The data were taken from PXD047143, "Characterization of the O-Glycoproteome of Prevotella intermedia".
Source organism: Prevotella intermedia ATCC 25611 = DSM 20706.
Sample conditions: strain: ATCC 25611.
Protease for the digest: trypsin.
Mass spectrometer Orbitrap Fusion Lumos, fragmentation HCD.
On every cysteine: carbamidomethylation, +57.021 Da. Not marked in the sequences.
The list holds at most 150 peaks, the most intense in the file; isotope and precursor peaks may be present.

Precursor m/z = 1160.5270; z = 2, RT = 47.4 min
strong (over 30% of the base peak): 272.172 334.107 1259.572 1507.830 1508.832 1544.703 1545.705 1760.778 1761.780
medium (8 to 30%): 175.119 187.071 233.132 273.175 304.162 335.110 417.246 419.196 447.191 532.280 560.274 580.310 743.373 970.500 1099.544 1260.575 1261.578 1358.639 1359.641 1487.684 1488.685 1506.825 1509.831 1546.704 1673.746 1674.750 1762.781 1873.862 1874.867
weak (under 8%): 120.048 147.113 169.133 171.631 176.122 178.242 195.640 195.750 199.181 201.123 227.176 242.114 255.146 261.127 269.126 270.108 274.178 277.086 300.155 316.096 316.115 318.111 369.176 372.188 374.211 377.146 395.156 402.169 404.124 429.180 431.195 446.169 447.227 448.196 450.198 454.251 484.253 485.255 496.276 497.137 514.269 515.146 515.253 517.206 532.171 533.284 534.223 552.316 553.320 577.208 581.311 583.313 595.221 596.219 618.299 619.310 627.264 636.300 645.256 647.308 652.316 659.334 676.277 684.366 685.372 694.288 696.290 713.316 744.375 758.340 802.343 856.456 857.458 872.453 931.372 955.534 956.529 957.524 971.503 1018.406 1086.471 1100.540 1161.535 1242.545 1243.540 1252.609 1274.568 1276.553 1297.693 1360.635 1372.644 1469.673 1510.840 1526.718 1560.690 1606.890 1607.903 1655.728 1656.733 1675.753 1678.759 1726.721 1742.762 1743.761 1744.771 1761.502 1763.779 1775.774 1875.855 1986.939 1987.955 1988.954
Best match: GEM[Oxidation]ILSEGEVCENIYYIER (almost certain, 99%)
Modifications: oxidation on M3 | Chemical formula: C99H154N24O36S2 | Theoretical neutral mass: 2319.0399 Da | Matched intensity: 68% | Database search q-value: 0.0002 | Measured neutral mass: 2319.039 Da
Annotation:
175.119 → y1
176.122 → y1+i
187.071 → b2
199.181 → int IL-CO
201.123 → int LS
227.176 → int IL
233.132 → int M[Oxidation]I-CO
261.127 → int M[Oxidation]I
270.108 → b3-CH4SO
277.086 → int EM[Oxidation]
304.162 → y2
316.096 → b3-H2O
316.115 → int EGE
334.107 → b3
335.110 → b3+i
374.211 → int M[Oxidation]IL
404.124 → int CEN
417.246 → y3
419.196 → a4
429.180 → b4-H2O
446.169 → int GEVC
447.191 → b4
448.196 → b4+i
496.276 → b5-CH4SO
517.206 → int CENI
532.280 → a5
533.284 → a5+i
560.274 → b5
580.310 → y4
581.311 → y4+i
583.313 → b6-CH4SO
619.310 → a6
647.308 → b6
743.373 → y5
744.375 → y5+i
758.340 → b7-H2O
856.456 → y6
857.458 → y6+i
970.500 → y7
971.503 → y7+i
1099.544 → y8
1100.540 → y8+i
1242.545 → y9-NH3
1243.540 → y9-NH3+i
1259.572 → y9
1260.575 → y9+i
1261.578 → y9+2i
1358.639 → y10
1359.641 → y10+i
1360.635 → y10+2i
1469.673 → y11-H2O
1487.684 → y11
1488.685 → y11+i
1544.703 → y12
1545.705 → y12+i
1546.704 → y12+2i
1655.728 → y13-H2O
1656.733 → y13-H2O+i
1673.746 → y13
1674.750 → y13+i
1675.753 → y13+2i
1742.762 → y14-H2O
1743.761 → y14-NH3
1744.771 → y14-NH3+i
1760.778 → y14
1761.780 → y14+i
1762.781 → y14+2i
1763.779 → y14+3i
1873.862 → y15
1874.867 → y15+i
1875.855 → y15+2i
1986.939 → y16
1987.955 → y16+i
1988.954 → y16+2i